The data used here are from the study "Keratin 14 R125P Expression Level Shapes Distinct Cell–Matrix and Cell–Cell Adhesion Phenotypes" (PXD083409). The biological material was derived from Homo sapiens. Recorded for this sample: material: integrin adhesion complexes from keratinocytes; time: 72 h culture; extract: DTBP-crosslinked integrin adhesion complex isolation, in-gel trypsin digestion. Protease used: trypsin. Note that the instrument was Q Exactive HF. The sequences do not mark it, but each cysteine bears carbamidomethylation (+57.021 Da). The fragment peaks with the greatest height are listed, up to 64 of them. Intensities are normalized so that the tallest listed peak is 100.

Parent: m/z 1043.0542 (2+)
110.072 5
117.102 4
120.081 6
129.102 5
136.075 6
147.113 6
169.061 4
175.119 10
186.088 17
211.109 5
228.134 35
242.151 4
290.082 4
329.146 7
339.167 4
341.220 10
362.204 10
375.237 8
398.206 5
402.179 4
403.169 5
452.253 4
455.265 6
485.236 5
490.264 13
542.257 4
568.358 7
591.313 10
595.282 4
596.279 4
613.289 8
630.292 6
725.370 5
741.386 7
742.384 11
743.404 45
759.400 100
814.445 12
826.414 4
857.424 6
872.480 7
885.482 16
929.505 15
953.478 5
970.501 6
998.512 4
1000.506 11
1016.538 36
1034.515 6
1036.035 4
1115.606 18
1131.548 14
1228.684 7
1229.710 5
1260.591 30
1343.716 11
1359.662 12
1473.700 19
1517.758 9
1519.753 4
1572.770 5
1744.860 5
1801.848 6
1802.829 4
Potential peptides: no confident match